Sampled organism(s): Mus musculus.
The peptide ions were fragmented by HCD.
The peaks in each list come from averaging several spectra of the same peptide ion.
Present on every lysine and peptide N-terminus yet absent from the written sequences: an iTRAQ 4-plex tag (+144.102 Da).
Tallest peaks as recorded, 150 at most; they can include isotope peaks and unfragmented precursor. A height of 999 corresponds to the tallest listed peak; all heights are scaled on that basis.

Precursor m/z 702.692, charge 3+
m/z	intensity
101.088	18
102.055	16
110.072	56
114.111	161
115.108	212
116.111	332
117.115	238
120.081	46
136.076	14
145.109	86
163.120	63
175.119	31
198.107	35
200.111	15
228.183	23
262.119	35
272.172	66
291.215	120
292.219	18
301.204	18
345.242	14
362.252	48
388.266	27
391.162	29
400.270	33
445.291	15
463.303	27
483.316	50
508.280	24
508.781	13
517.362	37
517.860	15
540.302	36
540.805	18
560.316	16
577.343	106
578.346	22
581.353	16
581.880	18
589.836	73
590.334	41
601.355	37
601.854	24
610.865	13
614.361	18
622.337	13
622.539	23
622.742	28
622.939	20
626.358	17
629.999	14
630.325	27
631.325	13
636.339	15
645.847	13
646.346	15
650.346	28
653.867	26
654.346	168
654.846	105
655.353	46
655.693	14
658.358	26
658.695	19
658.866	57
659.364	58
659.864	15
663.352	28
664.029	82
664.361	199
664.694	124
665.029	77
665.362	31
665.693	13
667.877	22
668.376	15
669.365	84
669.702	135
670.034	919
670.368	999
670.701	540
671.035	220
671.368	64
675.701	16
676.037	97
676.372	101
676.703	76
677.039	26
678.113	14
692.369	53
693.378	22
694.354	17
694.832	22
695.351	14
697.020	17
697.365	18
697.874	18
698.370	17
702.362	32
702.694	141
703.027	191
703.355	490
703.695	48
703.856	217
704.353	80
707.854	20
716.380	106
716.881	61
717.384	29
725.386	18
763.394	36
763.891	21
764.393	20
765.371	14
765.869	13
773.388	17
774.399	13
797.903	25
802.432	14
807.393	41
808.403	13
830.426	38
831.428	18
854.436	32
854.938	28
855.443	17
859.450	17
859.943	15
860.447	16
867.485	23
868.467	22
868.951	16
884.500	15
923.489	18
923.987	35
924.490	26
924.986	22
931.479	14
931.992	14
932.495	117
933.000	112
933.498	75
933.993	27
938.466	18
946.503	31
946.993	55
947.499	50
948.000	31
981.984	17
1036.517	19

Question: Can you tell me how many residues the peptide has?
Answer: 14 residues.

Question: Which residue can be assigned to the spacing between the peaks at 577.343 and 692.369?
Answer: Delta = 115.026; match: aspartate (D) (residue mass 115.027).

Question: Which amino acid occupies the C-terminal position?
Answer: K, lysine.

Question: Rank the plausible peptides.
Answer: {"RLS[Phospho]MSEVKDDNTAK": 0.90, "RLSMS[Phospho]EVKDDNTAK": 0.05}

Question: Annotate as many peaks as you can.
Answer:
immonium E 102.055
reporter ion 114.111
reporter ion 115.108
reporter ion 116.111
reporter ion 117.115
whole tag 145.109
y1 291.215
y1 M+1 292.219
y2 362.252
y3-H2O 445.291
y3 463.303
b3-H3PO4 483.316
y7(2+) 540.302
y7(2+) M+1 540.805
y4-NH3 560.316
y4 577.343
y4 M+1 578.346
y8(2+) 589.836
y8(2+) M+1 590.334
b8-H3PO4(2+) 601.355
b8-H3PO4(2+) M+1 601.854
b4-H3PO4 614.361
y9-NH3(2+) 645.847
y9-NH3(2+) M+1 646.346
b8(2+) 650.346
b9-H3PO4(2+) 658.866
b9-H3PO4(2+) M+1 659.364
b9-H3PO4(2+) M+2 659.864
prec-H3PO4(3+) 670.034
prec-H3PO4(3+) M+1 670.368
prec-H3PO4(3+) M+2 670.701
prec-H3PO4(3+) M+3 671.035
y5 692.369
y5 M+1 693.378
prec-NH3(3+) 697.020
prec-NH3(3+) M+1 697.365
y10(2+) 697.874
y10(2+) M+1 698.370
prec(3+) 702.694
prec(3+) M+1 703.027
b9(2+) 707.854
b10-H3PO4(2+) 716.380
b10-H3PO4(2+) M+1 716.881
b10-H3PO4(2+) M+2 717.384
y11(2+) 763.394
y11(2+) M+1 763.891
y11(2+) M+2 764.393
b10(2+) 765.371
b10(2+) M+1 765.869
y12-H3PO4(2+) 797.903
y6 807.393
y6 M+1 808.403
b6-H3PO4 830.426
b6-H3PO4 M+1 831.428
y13-H3PO4(2+) 854.436
y13-H3PO4(2+) M+1 854.938
y13-H3PO4(2+) M+2 855.443
b13-H3PO4(2+) 859.450
b13-H3PO4(2+) M+1 859.943
b13-H3PO4(2+) M+2 860.447

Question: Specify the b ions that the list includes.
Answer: b8, b9 and b10.

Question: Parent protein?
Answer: Disks large homolog 5 (Dlg5, E9Q9R9), residues 1667 to 1680.

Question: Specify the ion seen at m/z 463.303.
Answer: The signal at m/z 463.303 is annotated y3: the last 3 residues (TAK), charge 1+.